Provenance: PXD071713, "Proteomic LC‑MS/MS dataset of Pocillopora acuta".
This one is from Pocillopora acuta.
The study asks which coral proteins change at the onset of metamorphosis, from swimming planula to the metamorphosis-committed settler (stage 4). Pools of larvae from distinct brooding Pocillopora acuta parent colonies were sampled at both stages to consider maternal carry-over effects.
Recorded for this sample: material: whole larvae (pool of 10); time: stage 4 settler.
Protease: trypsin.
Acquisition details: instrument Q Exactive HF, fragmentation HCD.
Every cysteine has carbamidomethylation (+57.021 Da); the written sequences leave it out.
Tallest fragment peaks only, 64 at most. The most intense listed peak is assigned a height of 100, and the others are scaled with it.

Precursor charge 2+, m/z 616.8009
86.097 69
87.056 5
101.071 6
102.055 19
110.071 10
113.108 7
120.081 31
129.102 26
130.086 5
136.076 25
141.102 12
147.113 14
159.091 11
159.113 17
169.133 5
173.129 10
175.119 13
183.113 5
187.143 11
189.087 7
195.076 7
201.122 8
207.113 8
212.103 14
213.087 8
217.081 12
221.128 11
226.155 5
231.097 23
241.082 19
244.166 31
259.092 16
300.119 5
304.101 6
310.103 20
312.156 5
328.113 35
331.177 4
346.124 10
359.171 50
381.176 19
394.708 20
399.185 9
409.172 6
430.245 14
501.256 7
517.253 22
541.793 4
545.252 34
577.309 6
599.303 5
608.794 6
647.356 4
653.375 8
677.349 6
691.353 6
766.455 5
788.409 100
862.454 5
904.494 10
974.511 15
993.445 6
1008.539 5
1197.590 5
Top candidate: EESVPNFWPK
Confidence: 0.99
Mods: none
Molecular formula: C58H81N13O17
Theoretical neutral mass: 1231.5873 Da
Share of listed intensity explained: 57%
Bonds covered: 8 of 9
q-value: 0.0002
Protein match: Aminotransferase class V domain-containing protein (PMEA_00034524, A0AAU9Y284)
Observed mass: 1231.587 Da
Fragment annotation:
86.097 69 unassigned
87.056 5 imm(N)
101.071 6 unassigned
102.055 19 a1
110.071 10 unassigned
113.108 7 unassigned
120.081 31 imm(F)
129.102 26 y1-H2O
130.086 5 y1-NH3
136.076 25 unassigned
141.102 12 unassigned
147.113 14 y1
159.091 11 imm(W)
159.113 17 unassigned
169.133 5 unassigned
173.129 10 unassigned
175.119 13 unassigned
183.113 5 unassigned
187.143 11 unassigned
189.087 7 internal ES-CO
195.076 7 unassigned
201.122 8 unassigned
207.113 8 unassigned
212.103 14 internal PN
213.087 8 unassigned
217.081 12 internal ES
221.128 11 unassigned
226.155 5 y2-H2O
231.097 23 a2
241.082 19 b2-H2O
244.166 31 y2
259.092 16 b2
300.119 5 unassigned
304.101 6 unassigned
310.103 20 unassigned
312.156 5 unassigned
328.113 35 b3-H2O
331.177 4 unassigned
346.124 10 b3
359.171 50 internal PNF
381.176 19 unassigned
394.708 20 y6++
399.185 9 unassigned
409.172 6 unassigned
430.245 14 y3
501.256 7 unassigned
517.253 22 unassigned
541.793 4 unassigned
545.252 34 internal PNFW
577.309 6 y4
599.303 5 unassigned
608.794 6 unassigned
647.356 4 unassigned
653.375 8 unassigned
677.349 6 unassigned
691.353 6 y5
766.455 5 unassigned
788.409 100 y6
862.454 5 unassigned
904.494 10 unassigned
974.511 15 y8
993.445 6 unassigned
1008.539 5 unassigned
1197.590 5 unassigned